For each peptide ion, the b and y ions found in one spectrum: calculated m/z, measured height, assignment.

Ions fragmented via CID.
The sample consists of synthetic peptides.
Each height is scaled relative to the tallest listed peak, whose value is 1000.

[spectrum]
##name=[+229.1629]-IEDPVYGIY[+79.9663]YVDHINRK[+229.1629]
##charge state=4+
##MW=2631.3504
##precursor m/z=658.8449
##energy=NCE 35
#m/z,Int.,Ion
323.714,10,y3^2
343.254,30,b1
376.276,40,y1
380.256,10,y4^2
448.785,150,y5^2
472.297,30,b2
506.298,110,y6^2
543.950,160,y10^3
555.833,60,y7^2
562.957,530,y11^3
587.324,190,b3
617.312,1000,y12^3
637.364,100,y8^2
650.334,20,y13^3
682.685,100,y14^3
684.377,120,b4
753.035,10,b16^3
758.879,270,y9^2
759.504,300,y4
783.445,460,b5
815.421,120,y10^2
843.932,540,y11^2
896.563,20,y5
925.464,420,y12^2
937.434,10,b13^2
946.508,120,b6
1003.530,90,b7
1116.614,10,b8

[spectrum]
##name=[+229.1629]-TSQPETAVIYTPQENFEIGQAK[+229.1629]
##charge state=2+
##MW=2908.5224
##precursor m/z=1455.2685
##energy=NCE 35
#m/z,Int.,Ion
418.250,10,b2
447.313,40,y2
546.308,240,b3
575.371,30,y3
632.393,250,y4
745.477,170,y5
772.404,150,b5
873.452,200,b6
874.520,120,y6
944.489,470,b7
1021.588,80,y7
1043.557,730,b8
1135.631,150,y8
1156.641,680,b9
1246.647,20,y20^2
1264.673,80,y9
1319.704,470,b10
1392.732,80,y10
1420.752,430,b11
1489.785,1000,y11
1590.833,490,y12
1645.864,20,b13
1753.896,500,y13
1774.906,50,b14
1866.980,360,y14
1888.949,20,b15
1966.048,130,y15

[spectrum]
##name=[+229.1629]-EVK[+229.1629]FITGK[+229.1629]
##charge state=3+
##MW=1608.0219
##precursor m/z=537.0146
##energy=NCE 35
#m/z,Int.,Ion
359.213,150,b1
376.276,200,y1
408.273,250,b3^2
433.297,250,y2
458.281,100,b2
481.807,1000,b4^2
534.345,70,y3
538.349,20,b5^2
576.381,210,y6^2
588.873,150,b6^2
617.384,50,b7^2
625.915,480,y7^2
647.429,140,y4
794.497,120,y5
815.539,20,b3
962.608,40,b4

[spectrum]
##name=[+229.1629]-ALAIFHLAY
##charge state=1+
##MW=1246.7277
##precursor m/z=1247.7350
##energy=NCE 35
#m/z,Int.,Ion
414.291,70,b2
485.328,210,b3
598.413,360,b4
650.330,10,y5
745.481,490,b5
763.414,10,y6
834.451,20,y7
882.540,790,b6
947.535,30,y8
995.624,1000,b7
1066.661,970,b8

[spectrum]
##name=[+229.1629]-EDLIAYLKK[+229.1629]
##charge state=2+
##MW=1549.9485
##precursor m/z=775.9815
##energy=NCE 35
#m/z,Int.,Ion
359.213,90,b1
376.276,1000,y1
474.240,220,b2
482.823,80,y6^2
504.371,300,y2
587.324,320,b3
588.347,70,b8^2
617.455,450,y3
700.408,270,b4
851.555,890,y5
934.508,130,b6
964.639,540,y6
1047.592,180,b7
1077.723,20,y7
1175.687,260,b8
1192.750,160,y8